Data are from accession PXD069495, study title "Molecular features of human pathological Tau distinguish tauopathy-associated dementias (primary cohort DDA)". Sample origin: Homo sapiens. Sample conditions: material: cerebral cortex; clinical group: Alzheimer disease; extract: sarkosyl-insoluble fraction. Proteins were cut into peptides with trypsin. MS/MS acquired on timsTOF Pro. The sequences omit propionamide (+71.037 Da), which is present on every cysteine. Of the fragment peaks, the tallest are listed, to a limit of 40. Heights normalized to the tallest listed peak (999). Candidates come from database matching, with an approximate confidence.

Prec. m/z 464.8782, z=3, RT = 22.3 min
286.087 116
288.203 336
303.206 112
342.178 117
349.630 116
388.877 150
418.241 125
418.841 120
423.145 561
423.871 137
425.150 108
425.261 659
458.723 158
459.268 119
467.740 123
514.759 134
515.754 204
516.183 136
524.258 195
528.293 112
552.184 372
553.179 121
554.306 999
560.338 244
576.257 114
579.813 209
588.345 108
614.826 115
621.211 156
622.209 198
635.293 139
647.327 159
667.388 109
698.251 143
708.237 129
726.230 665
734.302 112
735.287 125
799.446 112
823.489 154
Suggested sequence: (pyro)-QCHECIEHIR, probability 99%
Modifications: cyclisation to pyroglutamate on the N-terminus
Molecular formula: C57H89N19O18S2
Calculated monoisotopic mass: 1391.6074 Da
Error: +3.8 ppm
Matched intensity: 46%
Protein's organism: Homo sapiens
Peak assignments:
288.203	y_2
425.261	y_3
554.306	y_4
667.388	y_5
286.087	b_2
423.145	b_3
552.184	b_4
726.230	b_5